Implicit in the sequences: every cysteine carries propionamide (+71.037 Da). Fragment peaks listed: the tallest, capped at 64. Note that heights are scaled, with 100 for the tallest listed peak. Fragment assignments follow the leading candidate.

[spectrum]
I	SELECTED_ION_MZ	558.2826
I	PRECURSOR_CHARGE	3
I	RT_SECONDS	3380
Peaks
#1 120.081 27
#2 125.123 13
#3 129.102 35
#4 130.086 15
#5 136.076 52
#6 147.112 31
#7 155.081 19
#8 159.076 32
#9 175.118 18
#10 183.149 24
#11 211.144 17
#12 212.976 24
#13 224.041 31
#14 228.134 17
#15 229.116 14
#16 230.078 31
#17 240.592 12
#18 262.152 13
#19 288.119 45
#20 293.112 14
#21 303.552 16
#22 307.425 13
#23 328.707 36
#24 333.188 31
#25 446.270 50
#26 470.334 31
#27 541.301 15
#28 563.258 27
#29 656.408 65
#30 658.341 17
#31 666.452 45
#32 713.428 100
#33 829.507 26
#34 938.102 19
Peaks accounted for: {"175.118": "y1", "262.152": "y2", "333.188": "y3", "446.270": "y4", "656.408": "y6", "328.707": "y6(2+)", "713.428": "y7", "230.078": "b2"}
What it could be:
#1 NDSPCGTTIGPILASR (prob. 0.90)
Modified residues: only the fixed ones | Precursor mass error: +0.6 ppm | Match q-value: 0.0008 | Protein: Aspartyl aminopeptidase (DNPEP, Q2HJH1) | Protein's organism: Bos taurus | Order not fixed by the main ion series: N1-D2, S3-I9, P11-I12

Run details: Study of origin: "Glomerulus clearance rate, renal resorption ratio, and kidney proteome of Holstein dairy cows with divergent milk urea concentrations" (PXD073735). This one is from Bos taurus. Conditions of this sample: strain: German Holstein; material: kidney cortex and medulla; medium: total mixed ration, 15% crude protein. Digestion: trypsin. Acquisition instrument: Q Exactive HF.